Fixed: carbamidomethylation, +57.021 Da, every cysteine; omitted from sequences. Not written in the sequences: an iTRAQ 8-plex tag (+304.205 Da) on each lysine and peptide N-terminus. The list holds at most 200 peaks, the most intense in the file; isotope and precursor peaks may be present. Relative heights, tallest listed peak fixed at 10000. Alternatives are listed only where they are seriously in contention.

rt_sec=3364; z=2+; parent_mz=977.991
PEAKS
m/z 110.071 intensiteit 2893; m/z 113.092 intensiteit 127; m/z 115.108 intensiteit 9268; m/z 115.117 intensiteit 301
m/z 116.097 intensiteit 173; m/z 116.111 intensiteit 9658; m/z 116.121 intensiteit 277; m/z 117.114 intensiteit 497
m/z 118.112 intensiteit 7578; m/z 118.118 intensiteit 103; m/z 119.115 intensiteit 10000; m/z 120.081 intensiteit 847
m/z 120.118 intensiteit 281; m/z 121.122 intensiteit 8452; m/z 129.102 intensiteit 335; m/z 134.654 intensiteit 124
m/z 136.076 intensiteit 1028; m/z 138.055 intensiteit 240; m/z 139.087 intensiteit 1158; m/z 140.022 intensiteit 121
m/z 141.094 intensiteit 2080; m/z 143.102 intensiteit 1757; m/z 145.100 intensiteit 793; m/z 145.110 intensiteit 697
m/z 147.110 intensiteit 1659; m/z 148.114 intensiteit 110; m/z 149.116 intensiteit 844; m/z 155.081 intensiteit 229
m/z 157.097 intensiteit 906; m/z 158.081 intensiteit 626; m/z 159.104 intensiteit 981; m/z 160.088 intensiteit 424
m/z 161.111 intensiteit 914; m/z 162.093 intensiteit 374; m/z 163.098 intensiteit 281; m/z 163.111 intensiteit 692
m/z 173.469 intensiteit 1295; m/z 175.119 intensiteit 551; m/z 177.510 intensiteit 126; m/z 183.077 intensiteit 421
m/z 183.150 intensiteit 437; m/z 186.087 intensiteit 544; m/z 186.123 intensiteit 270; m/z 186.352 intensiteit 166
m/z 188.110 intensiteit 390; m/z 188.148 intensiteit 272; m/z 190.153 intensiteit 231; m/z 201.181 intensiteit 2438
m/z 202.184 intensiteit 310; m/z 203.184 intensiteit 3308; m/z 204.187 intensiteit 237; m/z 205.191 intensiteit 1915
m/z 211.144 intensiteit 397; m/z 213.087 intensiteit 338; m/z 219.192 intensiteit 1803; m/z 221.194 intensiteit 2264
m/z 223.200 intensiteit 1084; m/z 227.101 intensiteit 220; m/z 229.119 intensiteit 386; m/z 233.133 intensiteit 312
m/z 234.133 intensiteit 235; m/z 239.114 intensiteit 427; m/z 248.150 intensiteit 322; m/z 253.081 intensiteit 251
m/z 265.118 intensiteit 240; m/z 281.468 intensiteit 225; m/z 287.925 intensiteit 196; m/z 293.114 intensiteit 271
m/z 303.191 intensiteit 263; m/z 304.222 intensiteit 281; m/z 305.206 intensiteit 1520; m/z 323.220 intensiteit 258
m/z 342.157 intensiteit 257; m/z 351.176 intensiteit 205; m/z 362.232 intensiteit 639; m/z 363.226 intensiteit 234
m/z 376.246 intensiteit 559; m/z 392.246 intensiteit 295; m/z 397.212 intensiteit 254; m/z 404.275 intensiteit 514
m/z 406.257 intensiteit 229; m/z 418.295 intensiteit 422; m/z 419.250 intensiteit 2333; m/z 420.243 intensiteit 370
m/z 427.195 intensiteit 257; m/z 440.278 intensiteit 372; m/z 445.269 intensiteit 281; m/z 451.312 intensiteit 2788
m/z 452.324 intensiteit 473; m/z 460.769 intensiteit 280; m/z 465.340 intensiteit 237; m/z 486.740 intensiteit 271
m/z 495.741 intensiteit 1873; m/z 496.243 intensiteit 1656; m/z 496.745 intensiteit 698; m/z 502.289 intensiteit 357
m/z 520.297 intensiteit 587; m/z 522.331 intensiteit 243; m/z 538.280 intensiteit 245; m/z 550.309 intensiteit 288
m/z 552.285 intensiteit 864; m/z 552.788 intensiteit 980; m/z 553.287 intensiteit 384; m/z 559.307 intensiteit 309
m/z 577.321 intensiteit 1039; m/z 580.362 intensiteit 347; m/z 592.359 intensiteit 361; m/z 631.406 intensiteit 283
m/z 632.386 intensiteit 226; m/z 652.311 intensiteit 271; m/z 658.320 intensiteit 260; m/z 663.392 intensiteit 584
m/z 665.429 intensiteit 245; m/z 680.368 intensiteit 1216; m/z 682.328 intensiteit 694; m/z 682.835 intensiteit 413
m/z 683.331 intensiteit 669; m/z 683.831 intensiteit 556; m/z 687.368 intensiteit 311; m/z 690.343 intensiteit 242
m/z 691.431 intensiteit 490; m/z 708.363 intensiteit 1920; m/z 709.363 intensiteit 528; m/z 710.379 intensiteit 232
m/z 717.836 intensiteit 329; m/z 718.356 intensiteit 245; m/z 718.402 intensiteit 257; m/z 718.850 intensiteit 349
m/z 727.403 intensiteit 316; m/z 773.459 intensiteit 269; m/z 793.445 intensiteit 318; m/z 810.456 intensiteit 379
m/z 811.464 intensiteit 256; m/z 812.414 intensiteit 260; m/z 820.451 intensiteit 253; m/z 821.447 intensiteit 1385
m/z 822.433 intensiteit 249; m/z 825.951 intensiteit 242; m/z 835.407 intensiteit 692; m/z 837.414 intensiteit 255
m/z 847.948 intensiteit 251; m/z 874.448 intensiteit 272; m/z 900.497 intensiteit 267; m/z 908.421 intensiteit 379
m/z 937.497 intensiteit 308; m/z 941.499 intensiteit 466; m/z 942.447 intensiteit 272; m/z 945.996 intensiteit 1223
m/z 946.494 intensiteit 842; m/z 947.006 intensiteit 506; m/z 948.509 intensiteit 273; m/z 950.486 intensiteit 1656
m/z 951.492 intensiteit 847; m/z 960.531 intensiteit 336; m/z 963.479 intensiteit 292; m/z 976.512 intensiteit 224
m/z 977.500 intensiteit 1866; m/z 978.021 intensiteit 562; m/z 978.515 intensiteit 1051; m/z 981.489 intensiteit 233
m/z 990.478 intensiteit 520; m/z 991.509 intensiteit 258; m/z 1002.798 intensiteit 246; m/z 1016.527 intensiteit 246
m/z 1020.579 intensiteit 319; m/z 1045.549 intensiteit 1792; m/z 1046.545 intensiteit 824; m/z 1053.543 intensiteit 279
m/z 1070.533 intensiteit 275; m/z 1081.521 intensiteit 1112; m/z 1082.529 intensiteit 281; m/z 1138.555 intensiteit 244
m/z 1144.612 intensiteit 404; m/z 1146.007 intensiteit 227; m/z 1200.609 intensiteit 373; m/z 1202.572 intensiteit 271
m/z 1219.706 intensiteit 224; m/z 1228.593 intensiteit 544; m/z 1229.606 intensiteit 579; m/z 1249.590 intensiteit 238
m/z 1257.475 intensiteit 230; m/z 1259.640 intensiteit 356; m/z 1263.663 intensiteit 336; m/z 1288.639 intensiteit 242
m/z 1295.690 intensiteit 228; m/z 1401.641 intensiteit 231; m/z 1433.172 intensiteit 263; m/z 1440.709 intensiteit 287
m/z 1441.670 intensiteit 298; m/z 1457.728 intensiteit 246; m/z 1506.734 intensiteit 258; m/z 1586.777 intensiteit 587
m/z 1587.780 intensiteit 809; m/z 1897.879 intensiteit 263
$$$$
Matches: {"NTGMIEMFM[Oxidation]EK": "almost certain"}
Chemical formula: C70[13C]14H139N19[15N]2O25S3 | Calculated monoisotopic mass: 1953.9824 Da | Bonds covered: 10 of 10 | Precursor neutral mass: 1953.967 Da | Order not fixed by the main ion series: none
Annotated peaks: [(115.108, "tag reporter"), (115.117, "tag reporter"), (116.111, "tag reporter"), (116.121, "tag reporter"), (117.114, "tag reporter"), (118.112, "tag reporter"), (118.118, "tag reporter"), (119.115, "tag reporter"), (120.118, "tag reporter"), (121.122, "tag reporter"), (419.250, "b1"), (451.312, "y1"), (502.289, "b2-H2O"), (520.297, "b2"), (559.307, "b3-H2O"), (577.321, "b3"), (580.362, "y2"), (663.392, "y3-CH4SO"), (680.368, "a4"), (690.343, "b4-H2O"), (708.363, "b4"), (709.363, "b4 13C"), (710.379, "y3-NH3"), (718.356, "y9++"), (727.403, "y3"), (793.445, "a5"), (810.456, "y4-CH4SO"), (811.464, "y4-CH4SO 13C"), (821.447, "b5"), (874.448, "y4"), (941.499, "y5-CH4SO"), (945.996, "parent-CH4SO++"), (946.494, "parent-CH4SO++ 13C"), (950.486, "b6"), (951.492, "b6 13C"), (1081.521, "b7"), (1082.529, "b7 13C"), (1228.593, "b8"), (1229.606, "y7-H2O")]
Likely co-fragmented peptide: ASSHSTDLMEAM[Oxidation]AMGSVEASYK [z=3] - b3 550.309, b4 687.368, b7 990.478, y8 1144.612

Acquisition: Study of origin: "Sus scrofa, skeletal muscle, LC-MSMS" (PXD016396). Organism(s): Sus scrofa domesticus. Experimental condition: run type: fraction series; strain: Duroc x Landrace x Large White crossbred; material: longissimus dorsi skeletal muscle; multiplexed diets: control (1.31% lysine), lysine deficiency (0.83% lysine), lysine rescue, pooled reference; fraction: 14. The peptides result from digestion with trypsin. Instrument = Orbitrap Fusion; fragmentation = HCD.